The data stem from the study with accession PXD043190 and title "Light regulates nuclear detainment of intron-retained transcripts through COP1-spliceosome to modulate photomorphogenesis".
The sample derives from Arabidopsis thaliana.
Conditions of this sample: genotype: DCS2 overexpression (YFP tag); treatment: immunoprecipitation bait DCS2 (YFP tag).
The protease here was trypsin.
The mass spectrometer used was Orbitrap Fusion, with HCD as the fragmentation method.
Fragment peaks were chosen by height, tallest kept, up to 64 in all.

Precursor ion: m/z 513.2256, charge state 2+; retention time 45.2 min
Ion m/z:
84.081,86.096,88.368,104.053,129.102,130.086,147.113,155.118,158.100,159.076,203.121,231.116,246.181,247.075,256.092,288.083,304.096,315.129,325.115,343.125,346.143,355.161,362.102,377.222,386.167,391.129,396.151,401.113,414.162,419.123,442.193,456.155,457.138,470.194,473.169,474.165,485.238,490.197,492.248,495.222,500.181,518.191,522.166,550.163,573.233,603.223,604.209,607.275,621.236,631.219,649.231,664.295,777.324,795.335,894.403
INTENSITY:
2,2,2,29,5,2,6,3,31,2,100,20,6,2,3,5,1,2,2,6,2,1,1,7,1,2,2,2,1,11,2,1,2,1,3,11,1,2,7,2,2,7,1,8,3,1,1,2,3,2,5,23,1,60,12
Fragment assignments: y1 +K at 147.113; y2 +V at 246.181; y3 +M at 377.222; y4 +D at 492.248; y5 +D at 607.275; y6 +G at 664.295; y7 +M at 795.335; y8 +V at 894.403; b2 +MV at 231.116; b6 at 649.231; y1-18 at 129.102; y1-17 at 130.086; y7-18 at 777.324; b6-18 at 631.219; a2 at 203.121; a6 at 621.236; int(DM) at 247.075; int(GDD) at 288.083; int(MGD) at 304.096; int(DMV) at 346.143; int(DDM) at 362.102; int(MGDD) at 419.123; immonium K-17 at 84.081; immonium M at 104.053
Likeliest peptide: MVMGDDMVK, firm, 99%
Precursor mass error: -2.4 ppm
Backbone bonds with an ion: 8 of 8
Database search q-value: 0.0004
Precursor neutral mass: 1024.437 Da
Specificity: one end was not made by the enzyme
Order not fixed by the main ion series: none